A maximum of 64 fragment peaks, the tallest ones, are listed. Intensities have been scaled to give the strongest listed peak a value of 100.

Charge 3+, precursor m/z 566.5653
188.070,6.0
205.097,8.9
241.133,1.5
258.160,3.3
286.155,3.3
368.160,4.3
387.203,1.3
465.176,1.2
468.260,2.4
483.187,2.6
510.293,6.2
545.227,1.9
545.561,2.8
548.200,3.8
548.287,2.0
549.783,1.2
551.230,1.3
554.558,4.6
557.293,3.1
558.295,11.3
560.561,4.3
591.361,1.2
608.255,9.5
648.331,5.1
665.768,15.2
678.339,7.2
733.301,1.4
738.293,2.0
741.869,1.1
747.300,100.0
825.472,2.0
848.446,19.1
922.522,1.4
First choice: GTFHDDRDDGVDYW
Probability: 60%
Observed mass: 1696.674 Da
Peak identities: 205.097 is y1+; 368.160 is y2+; 465.176 is y3-H2O+; 483.187 is y3+; 560.561 is precursor-H2O+++; 608.255 is b11++; 665.768 is b12++; 738.293 is b13-H2O++; 747.300 is b13++

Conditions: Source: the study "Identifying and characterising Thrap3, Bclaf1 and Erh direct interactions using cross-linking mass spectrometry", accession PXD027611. The sample material stems from Mus musculus. Enzyme used for proteolysis: trypsin. Mass spectrometer Orbitrap Fusion Lumos, fragmentation CID.